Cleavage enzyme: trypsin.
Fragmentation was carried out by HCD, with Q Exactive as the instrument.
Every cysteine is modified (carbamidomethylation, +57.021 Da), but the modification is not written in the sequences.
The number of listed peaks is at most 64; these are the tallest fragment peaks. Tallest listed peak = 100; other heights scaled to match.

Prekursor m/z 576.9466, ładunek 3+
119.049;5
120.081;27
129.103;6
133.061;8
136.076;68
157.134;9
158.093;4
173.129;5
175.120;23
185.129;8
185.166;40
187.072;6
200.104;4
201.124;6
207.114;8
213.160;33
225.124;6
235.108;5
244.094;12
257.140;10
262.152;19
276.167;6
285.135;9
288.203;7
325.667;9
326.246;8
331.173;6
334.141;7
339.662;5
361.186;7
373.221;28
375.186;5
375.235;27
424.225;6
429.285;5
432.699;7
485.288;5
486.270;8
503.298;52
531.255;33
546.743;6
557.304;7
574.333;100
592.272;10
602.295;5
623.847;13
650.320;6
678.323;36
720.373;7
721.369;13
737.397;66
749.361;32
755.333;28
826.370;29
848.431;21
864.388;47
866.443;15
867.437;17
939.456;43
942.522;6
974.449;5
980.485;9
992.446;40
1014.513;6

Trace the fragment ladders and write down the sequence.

The precursor is at m/z 576.9466, its charge is 3+, and its neutral mass is 1727.818 Da.

With water plus a proton (19.018) as the starting point, the y ladder from the C-terminus reads:
y1 175.120: +156.102 = R
y2 288.203: +113.083 = L/I
y3 375.235: +87.032 = S
y4 503.298: +128.063 = Q
y5 574.333: +71.035 = A
y6 737.397: +163.064 = Y
y8 980.485: +243.088 = a gap that may be D + Q, or E + N, or G + W (this step gives no order)
MH+ - last y ion: 748.34 = residues left unassigned

The b-ion series, read from the N-terminus, with a start of 1.007 (one proton):
b? 331.173: +330.166 = residues left unassigned
b? 531.255: +200.082 = a gap that may be A + E (this step gives no order)
b? 678.323: +147.068 = F
b? 749.361: +71.038 = A
b? 864.388: +115.027 = D
b? 992.446: +128.058 = Q

That gives [330.166][200.082]FADQYAQSLR; these steps do not settle the rest. Mass does not tell L from I, so L stands for either.

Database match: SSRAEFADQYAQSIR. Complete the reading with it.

Gap 330.166 -> SSR (330.165)
Gap 200.082 -> AE (200.080)
The whole peptide comes to 1727.823 Da, against 1727.818 measured.

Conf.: 0.99
What each peak is:
- 175.120: y1
- 288.203: y2
- 375.235: y3
- 503.298: y4
- 574.333: y5
- 737.397: y6
- 980.485: y8
- 331.173: b3
- 531.255: b5
- 678.323: b6
- 339.662: b6^2
- 749.361: b7
- 375.186: b7^2
- 864.388: b8
- 432.699: b8^2
- 992.446: b9
- 158.093: y1-NH3
- 485.288: y4-H2O
- 486.270: y4-NH3
- 557.304: y5-NH3
- 720.373: y6-NH3
- 848.431: y7-NH3
- 424.225: y7-H2O^2
- 721.369: a7
- 173.129: int SI-CO
- 187.072: int AD
- 200.104: int AQ
- 201.124: int SI
- 207.114: int YA-CO
- 235.108: int YA
- 244.094: int DQ
- 334.141: int FAD
- 120.081: F immonium
- 136.076: Y immonium
Probably mixed in: LVLAYNTDSR, charge 2, m/z 576.31; its peaks: b2 213.160, y2 262.152, b3 326.246, y5 592.272, y6 755.333, y7 826.370, y8 939.456